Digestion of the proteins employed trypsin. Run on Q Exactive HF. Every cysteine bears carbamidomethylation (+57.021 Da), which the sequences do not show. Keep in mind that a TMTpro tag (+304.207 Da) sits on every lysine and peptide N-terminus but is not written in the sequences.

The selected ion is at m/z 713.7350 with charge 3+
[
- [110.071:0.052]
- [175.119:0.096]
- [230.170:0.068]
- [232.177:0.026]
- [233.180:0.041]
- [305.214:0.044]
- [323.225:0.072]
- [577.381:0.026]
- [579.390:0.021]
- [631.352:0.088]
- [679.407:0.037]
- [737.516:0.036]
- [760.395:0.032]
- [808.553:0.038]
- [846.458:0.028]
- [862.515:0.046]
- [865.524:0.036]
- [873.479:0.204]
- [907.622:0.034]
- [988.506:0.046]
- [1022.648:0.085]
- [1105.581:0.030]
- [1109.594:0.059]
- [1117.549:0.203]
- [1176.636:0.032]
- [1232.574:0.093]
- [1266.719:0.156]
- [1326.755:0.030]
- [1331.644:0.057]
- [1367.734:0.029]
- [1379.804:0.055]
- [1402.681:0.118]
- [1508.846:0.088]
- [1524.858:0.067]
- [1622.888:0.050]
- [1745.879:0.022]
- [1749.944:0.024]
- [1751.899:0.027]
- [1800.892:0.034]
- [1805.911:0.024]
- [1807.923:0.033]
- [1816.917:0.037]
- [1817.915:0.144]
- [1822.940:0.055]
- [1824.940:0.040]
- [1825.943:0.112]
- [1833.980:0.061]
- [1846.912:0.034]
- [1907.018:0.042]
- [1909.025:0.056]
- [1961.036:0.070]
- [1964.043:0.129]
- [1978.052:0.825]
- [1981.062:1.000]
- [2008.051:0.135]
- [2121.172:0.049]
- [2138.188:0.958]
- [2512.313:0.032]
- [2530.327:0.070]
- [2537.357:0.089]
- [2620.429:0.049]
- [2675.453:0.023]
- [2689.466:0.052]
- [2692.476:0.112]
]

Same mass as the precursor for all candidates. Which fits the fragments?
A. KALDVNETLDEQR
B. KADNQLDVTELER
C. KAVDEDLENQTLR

C, sequence KAVDEDLENQTLR.

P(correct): 99%
Matched peaks:
873.479  y7
1117.549  y9
1266.719  b6
1402.681  y12
175.119  y1
1232.574  y10
631.352  y5
1508.846  b8
1022.648  b4
1833.980  b11-H2O
1331.644  y11
1379.804  b7
1622.888  b9
988.506  y8
305.214  tag ion
808.553  b2
737.516  b1
907.622  b3
760.395  y6